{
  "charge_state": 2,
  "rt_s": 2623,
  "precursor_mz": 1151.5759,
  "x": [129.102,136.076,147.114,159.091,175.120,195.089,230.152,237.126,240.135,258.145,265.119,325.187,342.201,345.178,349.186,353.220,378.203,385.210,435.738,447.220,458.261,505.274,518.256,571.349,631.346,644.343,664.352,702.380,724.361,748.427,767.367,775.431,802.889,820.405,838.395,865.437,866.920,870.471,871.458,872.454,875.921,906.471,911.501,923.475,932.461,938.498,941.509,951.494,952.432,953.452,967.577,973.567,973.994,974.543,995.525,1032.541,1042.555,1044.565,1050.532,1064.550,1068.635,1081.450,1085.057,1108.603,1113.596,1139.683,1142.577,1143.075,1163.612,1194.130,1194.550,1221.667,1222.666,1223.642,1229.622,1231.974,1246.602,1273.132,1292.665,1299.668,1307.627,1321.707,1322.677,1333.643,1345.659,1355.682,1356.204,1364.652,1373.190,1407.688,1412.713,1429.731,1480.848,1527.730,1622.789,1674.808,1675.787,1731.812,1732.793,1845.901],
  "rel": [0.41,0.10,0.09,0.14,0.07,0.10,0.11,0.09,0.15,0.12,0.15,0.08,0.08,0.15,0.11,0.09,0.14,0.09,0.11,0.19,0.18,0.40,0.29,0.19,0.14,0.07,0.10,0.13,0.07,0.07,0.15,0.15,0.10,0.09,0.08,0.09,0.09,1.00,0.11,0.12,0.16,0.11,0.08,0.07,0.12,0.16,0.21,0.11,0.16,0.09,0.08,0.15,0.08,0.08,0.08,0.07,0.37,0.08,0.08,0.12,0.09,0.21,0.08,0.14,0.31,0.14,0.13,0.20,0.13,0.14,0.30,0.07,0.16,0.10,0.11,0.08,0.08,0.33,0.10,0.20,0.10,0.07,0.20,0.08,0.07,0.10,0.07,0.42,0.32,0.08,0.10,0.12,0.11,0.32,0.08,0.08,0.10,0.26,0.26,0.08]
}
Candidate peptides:
- TKDLLGFYGIIENSMDGVSSR	very strong, 99%
Elemental formula: C100H160N26O34S | Theoretical neutral mass: 2301.1311 Da | Precursor error: +2.7 ppm | Source protein: Argininosuccinate lyase (argH, O74026) | Organism: Methanococcus maripaludis | Order not fixed by the main ion series: T1-K2, N13-D16, G17-V18
Ions assigned:
136.076 → Imm-Y
175.120 → y1
230.152 → b2
342.201 → internal DLL
345.178 → b3
349.186 → y3
458.261 → b4
505.274 → y5
571.349 → b5
775.431 → b7
938.498 → b8
952.432 → y9
995.525 → b9
1081.450 → y10
1108.603 → b10
1142.577 → parent-H2O^2+
1143.075 → parent-NH3^2+
1194.550 → y11
1221.667 → b11
1307.627 → y12
1364.652 → y13
1527.730 → y14
1674.808 → y15
1731.812 → y16

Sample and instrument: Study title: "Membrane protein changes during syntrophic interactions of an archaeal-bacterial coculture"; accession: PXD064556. Species listed for the study: Nitratidesulfovibrio vulgaris str. Hildenborough and Methanococcus maripaludis S2. Experimental condition: treatment: monoculture; material: whole cells; medium: CCMA medium, anaerobic, 37 °C; time: stationary phase. The protease used was trypsin. Recorded with HCD fragmentation (instrument: Orbitrap Exploris 480).